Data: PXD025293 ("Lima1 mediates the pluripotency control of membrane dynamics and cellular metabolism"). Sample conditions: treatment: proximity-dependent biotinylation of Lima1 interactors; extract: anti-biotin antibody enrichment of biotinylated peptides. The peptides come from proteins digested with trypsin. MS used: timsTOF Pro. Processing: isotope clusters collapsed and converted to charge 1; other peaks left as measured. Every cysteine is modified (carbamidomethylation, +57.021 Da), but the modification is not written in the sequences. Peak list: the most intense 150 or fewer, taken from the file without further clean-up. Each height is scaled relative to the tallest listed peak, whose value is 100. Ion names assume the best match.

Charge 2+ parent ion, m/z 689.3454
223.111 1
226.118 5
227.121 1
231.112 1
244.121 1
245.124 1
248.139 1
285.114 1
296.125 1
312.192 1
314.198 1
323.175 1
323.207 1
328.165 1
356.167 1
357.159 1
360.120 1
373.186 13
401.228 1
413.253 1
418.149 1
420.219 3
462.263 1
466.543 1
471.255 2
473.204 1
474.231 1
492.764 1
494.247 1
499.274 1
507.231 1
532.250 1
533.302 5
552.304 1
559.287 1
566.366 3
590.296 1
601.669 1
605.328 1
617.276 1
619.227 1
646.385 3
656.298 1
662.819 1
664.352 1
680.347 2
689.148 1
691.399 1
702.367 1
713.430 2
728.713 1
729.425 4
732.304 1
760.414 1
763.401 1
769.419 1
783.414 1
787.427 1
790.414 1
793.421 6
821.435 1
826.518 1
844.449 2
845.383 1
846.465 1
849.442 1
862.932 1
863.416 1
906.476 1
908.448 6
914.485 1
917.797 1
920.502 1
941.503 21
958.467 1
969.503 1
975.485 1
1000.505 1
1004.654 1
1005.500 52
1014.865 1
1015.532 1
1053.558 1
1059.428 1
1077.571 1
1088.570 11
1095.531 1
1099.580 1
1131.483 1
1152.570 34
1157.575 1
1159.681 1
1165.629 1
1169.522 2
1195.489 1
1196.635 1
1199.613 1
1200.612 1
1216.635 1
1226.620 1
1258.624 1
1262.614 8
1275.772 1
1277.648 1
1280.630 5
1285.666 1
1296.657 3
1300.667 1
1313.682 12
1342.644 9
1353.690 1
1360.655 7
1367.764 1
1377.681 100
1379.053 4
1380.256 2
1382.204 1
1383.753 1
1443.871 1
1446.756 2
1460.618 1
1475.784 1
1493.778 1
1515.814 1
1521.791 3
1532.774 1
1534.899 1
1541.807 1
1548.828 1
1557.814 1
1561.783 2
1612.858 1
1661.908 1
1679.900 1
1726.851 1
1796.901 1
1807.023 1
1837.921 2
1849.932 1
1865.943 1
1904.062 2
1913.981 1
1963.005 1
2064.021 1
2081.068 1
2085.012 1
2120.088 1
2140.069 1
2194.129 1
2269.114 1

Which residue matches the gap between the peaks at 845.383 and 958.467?
A difference of 113.084 is observed; it matches leucine or isoleucine (L/I), residue mass 113.084.

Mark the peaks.
420.22,y4
533.30,y5
646.39,y6
793.42,y7
908.45,y8
1005.50,y9
1152.57,y10
1280.63,y11
226.12,b2
373.19,b3
732.30,b6
845.38,b7
958.47,b8
245.12,y2-NH3
729.43,y7-CH4SO
844.45,y8-CH4SO
941.50,y9-CH4SO
494.25,y9-H2O^2+
1088.57,y10-CH4SO
1216.64,y11-CH4SO
1262.61,y11-H2O
1377.68,precursor
360.12,int. PDM(ox)
473.20,int. PDM(ox)I
227.12,b2 isotope

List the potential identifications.
PQFPDM(ox)ILSASR, probability 99%

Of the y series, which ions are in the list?
y4, y5, y6, y7, y8, y9, y10 and y11.